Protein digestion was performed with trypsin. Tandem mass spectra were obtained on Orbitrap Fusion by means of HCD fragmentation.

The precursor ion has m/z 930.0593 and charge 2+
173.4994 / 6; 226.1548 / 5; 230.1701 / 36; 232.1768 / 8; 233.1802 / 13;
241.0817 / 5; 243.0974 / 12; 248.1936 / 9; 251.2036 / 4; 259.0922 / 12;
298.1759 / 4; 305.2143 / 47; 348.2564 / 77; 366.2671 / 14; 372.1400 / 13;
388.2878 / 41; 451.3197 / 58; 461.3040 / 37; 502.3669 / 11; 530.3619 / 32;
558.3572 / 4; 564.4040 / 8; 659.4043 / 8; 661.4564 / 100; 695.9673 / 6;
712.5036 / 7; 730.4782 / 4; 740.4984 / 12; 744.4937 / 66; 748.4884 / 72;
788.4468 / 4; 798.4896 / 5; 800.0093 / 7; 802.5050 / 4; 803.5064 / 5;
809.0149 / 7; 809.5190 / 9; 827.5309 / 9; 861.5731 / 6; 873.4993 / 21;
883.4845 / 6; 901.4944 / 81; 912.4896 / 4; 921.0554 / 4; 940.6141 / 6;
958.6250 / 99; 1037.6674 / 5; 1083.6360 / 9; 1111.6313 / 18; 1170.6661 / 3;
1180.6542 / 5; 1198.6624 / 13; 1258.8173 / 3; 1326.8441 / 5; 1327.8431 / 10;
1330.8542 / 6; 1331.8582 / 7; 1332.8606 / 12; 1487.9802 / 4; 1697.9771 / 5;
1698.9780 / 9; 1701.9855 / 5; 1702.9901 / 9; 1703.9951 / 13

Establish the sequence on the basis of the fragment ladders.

The precursor has m/z 930.0593 and charge 2+, which gives a neutral mass of 1858.104 Da.

y series (read from the C-terminus; start 19.018, water plus a proton):
y1 451.3197: +432.3019 = K(+304.21)
y2 564.4040: +113.0843 = L/I
y3 661.4564: +97.0524 = P
y4 748.4884: +87.0320 = S
y5 861.5731: +113.0847 = L/I
y6 958.6250: +97.0519 = P
y8 1487.9802: +529.3552 = a gap (could be K(+304.21) + P, in either order)
Subtract the last y ion from the whole peptide (MH+): 371.13 = an unassigned stretch

Beginning at a proton (1.007), read the b ions from the N-terminus:
b2 243.0974: +242.0901 = a gap (could be N + Q, in either order)
b3 372.1400: +129.0426 = E
b5 901.4944: +529.3544 = a gap (could be K(+304.21) + P, in either order)
b7 1111.6313: +210.1369 = a gap (could be L/I + P, in either order)
b8 1198.6624: +87.0311 = S
Final b -> MH+ less water: 642.44 = an unassigned stretch

Sequence with mass gaps: <242.0901>E<529.3544>PLSPLK(+304.21). L is written for L/I.

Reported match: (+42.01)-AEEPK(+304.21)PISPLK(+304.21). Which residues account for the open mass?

Gap 242.0901 -> (+42.01)-AE (242.090)
Gap 529.3544 -> PK(+304.21) (529.355)
Its calculated mass is 1858.106 Da, and the precursor gives 1858.104.

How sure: near certain
Labelled peaks: 451.3197 [y1] | 564.4040 [y2] | 661.4564 [y3] | 748.4884 [y4] | 861.5731 [y5] | 958.6250 [y6] | 695.9673 [y7++] | 1487.9802 [y8] | 744.4937 [y8++] | 809.0149 [y9++] | 243.0974 [b2] | 372.1400 [b3] | 901.4944 [b5] | 1111.6313 [b7] | 1198.6624 [b8] | 730.4782 [y4-H2O] | 940.6141 [y6-H2O] | 800.0093 [y9-H2O++] | 883.4845 [b5-H2O] | 1180.6542 [b8-H2O] | 873.4993 [a5] | 1083.6360 [a7] | 1170.6661 [a8] | 921.0554 [parent-H2O++] | 241.0817 [EE-H2O internal] | 259.0922 [EE internal] | 298.1759 [PIS internal] | 502.3669 [PK(+304.21)-CO internal] | 530.3619 [PK(+304.21) internal] | 659.4043 [EPK(+304.21) internal] | 740.4984 [PK(+304.21)PI internal] | 788.4468 [EEPK(+304.21) internal] | 827.5309 [PK(+304.21)PIS internal] | 305.2143 [whole tag] | 809.5190 [y9++ isotope]